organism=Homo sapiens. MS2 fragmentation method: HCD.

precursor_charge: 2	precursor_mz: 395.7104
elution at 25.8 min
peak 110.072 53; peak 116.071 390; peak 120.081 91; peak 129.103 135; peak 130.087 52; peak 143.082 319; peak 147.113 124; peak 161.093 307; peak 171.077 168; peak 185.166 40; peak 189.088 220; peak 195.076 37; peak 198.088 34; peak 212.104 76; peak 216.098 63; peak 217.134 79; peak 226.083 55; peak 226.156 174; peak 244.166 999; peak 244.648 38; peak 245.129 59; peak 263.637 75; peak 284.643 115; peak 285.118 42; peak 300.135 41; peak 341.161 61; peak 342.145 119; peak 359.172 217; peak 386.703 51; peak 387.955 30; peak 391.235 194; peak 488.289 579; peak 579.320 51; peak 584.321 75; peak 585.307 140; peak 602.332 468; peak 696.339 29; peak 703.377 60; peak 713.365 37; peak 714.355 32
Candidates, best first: {"STNPFPK": "near certain, 99%"}
Theoretical neutral mass: 789.4021 Da
Mass error: +5.2 ppm
Bond coverage: 6 of 6
Protein match: Protein THEMIS (THEMIS, Q8N1K5)
Organism: Homo sapiens
Residues whose order the peaks leave open: none
What each peak is:
120.081	imm. F
129.103	y1-18
130.087	y1-17
147.113	y1
161.093	a2
171.077	b2-18
189.088	b2
198.088	internal TN-18
212.104	internal NP
216.098	internal TN
217.134	internal PF-28
226.156	y2-18
244.166	y2
244.648	y4(2+)
245.129	internal PF
285.118	b3-18
359.172	internal NPF
386.703	parent-18(2+)
391.235	y3
488.289	y4
585.307	y5-17
602.332	y5
703.377	y6